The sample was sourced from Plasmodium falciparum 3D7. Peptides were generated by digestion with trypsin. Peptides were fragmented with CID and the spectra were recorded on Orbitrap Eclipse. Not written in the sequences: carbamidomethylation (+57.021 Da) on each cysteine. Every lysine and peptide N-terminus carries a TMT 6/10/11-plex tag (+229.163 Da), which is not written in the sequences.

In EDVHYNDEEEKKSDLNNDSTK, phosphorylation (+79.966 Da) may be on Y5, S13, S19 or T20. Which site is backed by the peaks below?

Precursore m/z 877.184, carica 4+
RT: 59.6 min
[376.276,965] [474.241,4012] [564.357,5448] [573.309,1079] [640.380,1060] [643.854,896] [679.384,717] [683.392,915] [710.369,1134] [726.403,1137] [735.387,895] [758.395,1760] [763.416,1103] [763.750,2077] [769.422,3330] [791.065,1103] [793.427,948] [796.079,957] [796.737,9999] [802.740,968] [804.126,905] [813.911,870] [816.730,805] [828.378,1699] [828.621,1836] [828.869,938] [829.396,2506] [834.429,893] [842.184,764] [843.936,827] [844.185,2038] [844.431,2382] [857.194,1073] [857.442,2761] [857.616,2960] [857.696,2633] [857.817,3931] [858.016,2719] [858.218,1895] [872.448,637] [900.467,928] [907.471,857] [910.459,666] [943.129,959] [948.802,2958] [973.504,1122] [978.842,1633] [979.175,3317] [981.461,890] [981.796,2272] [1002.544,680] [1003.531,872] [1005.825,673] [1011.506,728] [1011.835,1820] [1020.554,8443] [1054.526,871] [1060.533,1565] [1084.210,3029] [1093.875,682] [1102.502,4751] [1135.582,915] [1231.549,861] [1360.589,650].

Agreement with y3 at 564.357, b14^3 at 829.396 and y7 at 1020.554 is found for S13 but not for S19. S13, not T20, is consistent with y3 at 564.357, b14^3 at 829.396 and y7 at 1020.554. There is a fit between b12^3 at 735.387, b7 at 1102.502 and b8 at 1231.549 and S13, and none between b12^3 at 735.387, b7 at 1102.502 and b8 at 1231.549 and Y5. The residue carrying it is S13: EDVHYNDEEEKKS[Phospho]DLNNDSTK.

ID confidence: firm, 99%
Fragment annotation:
- y7, 1020.554
- y3, 564.357
- b7, 1102.502
- b2, 474.241
- b14^3, 829.396
- b18^3 isotope, 981.796
- y19^3 isotope, 1011.835
- b4, 710.369
- b3, 573.309
- y1, 376.276
- b17^3, 943.129
- y5, 793.427
- y8, 1135.582
- b12^3, 735.387
- b18^3, 981.461
- y7-NH3, 1003.531
- b8, 1231.549
- y6, 907.471
- y19^3, 1011.506
- y4, 679.384
- y7-H2O, 1002.544
- b9, 1360.589